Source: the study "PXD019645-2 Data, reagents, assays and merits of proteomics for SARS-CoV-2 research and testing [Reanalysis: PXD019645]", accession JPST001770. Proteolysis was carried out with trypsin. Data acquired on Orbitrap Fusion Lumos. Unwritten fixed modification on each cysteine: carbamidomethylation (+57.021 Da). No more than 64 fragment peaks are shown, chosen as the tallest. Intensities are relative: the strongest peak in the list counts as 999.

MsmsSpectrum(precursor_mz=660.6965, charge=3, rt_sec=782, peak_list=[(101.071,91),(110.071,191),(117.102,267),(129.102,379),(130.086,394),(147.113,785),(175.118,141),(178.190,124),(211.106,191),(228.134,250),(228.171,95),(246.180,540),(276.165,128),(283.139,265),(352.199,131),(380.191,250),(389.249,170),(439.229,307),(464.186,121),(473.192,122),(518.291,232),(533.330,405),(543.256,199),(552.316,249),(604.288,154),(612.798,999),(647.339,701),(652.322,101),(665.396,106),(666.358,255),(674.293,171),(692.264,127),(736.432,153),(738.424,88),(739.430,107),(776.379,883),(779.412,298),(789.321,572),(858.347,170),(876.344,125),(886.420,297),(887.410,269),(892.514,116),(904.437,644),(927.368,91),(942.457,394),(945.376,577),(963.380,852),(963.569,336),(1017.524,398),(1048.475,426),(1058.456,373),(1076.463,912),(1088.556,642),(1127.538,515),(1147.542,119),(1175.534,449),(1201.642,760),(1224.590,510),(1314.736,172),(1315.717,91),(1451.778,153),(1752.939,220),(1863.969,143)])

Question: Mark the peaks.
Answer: 175.12 -> y1, 276.17 -> y2, 389.25 -> y3, 518.29 -> y4, 647.34 -> y5, 776.38 -> y6, 904.44 -> y7, 1017.52 -> y8, 1088.56 -> y9, 1201.64 -> y10, 1314.74 -> y11, 1451.78 -> y12, 1752.94 -> y15, 228.13 -> b2, 666.36 -> b6, 892.51 -> b8, 963.57 -> b9, 886.42 -> y7-H2O, 887.41 -> y7-NH3, 1863.97 -> y16-NH3, 211.11 -> b2-NH3, 1315.72 -> b12-H2O, 352.20 -> LTH internal, 439.23 -> SLTH internal, 101.07 -> immonium Q, 110.07 -> immonium H

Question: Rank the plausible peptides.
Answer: VQSLTHILALQEEELTR [0.99]

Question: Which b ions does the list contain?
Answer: b2, b6, b8 and b9.